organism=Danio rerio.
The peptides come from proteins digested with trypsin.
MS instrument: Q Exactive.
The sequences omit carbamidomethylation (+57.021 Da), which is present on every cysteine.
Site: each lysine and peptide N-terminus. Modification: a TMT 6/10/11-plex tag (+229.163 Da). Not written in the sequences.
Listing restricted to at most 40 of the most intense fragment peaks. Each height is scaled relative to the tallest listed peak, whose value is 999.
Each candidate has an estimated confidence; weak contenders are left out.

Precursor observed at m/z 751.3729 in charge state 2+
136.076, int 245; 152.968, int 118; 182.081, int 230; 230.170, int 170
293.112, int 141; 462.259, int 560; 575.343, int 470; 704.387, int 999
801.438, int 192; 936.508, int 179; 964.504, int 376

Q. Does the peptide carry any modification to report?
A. The answer is no.

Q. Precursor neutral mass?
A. Applying (m/z − 1.00728) × 2 yields 1500.731 Da.

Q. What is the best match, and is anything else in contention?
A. TMLEPYVQEY 99%

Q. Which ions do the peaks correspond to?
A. 182.081 y1 | 462.259 b2 | 575.343 b3 | 704.387 b4 | 801.438 b5 | 964.504 b6 | 293.112 y2-H2O | 936.508 a6 | 136.076 immonium Y | 230.170 tag ion

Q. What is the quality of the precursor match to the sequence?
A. The mass error is -4.0 ppm, as the calculated m/z is 751.3759.

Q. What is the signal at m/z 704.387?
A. Peak at m/z 704.387, assigned b4: the first 4 residues (TMLE), charge 1+.

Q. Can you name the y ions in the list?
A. y1.